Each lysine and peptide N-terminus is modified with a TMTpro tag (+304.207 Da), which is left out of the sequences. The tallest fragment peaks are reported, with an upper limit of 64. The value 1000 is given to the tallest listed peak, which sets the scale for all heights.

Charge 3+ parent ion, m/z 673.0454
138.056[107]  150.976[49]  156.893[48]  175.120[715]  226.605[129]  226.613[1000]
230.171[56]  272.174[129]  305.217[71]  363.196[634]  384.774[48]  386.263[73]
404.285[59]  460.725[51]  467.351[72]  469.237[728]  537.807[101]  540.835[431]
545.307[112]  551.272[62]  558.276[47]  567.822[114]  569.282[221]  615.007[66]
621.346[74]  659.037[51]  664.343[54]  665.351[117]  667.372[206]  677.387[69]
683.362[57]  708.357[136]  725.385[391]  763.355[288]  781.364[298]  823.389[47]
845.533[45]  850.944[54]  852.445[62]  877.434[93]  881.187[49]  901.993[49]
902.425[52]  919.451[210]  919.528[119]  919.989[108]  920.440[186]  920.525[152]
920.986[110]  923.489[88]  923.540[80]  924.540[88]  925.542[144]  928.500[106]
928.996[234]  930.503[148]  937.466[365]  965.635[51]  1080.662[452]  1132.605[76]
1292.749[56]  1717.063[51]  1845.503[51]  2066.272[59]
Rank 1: VKEDPDGEHARR
Posterior probability: 90%
Not ruled out: none found
Mods: only the fixed ones | Formula: C73[13C]14H143N23[15N]4O27 | Theoretical neutral mass: 2016.0998 Da | Bond coverage: 5 of 11 | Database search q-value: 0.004 | Residues whose order the peaks leave open: K2-E3, P5-D6, G7-R11
Assignments: 175.120: y1+, 725.385: y6+, 363.196: y6++, 937.466: y8+, 469.237: y8++, 404.285: b1+, 965.635: b3+, 1080.662: b4+, 540.835: b4++, 1292.749: b6+, 708.357: y6-NH3+, 823.389: y7-NH3+, 919.451: y8-H2O+, 920.440: y8-NH3+, 460.725: y8-NH3++, 667.372: prec-NH3+++, 677.387: internal-KED, 305.217: whole tag

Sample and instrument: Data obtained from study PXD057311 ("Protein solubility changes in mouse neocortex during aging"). Taxonomy: Mus musculus. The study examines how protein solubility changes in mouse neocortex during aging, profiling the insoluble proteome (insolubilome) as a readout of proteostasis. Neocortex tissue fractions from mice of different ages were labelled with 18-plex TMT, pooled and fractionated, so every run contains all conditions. Recorded for this sample: run type: fraction series; material: neocortex; fraction: basic pH fraction 64. Proteins were cut into peptides with trypsin. The mass spectrometer used was Orbitrap Exploris 480, with HCD as the fragmentation method.